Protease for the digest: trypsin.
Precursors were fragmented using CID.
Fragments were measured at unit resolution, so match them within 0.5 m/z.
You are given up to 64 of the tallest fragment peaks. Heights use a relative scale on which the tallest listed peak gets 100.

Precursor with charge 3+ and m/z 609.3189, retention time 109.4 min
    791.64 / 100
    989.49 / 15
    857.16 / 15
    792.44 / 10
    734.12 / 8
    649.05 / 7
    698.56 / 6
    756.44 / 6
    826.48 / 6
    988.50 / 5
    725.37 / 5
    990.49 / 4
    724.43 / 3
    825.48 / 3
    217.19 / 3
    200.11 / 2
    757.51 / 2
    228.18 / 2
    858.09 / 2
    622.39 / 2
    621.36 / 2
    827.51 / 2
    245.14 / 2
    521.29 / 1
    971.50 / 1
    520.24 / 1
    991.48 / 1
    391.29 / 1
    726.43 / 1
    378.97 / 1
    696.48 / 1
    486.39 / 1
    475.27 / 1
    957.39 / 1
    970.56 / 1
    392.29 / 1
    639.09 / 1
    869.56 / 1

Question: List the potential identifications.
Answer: LMDAVTYYLPSPAEKK (prob. 99%)

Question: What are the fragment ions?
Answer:
217.19  a2
649.05  y11++
698.56  y12++
734.12  y13++
756.44  y7
757.51  y7 M+1
791.64  y14++
857.16  y15++

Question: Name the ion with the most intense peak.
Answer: The m/z 791.64 peak is y14++, meaning the last 14 residues (DAVTYYLPSPAEKK), charge 2+.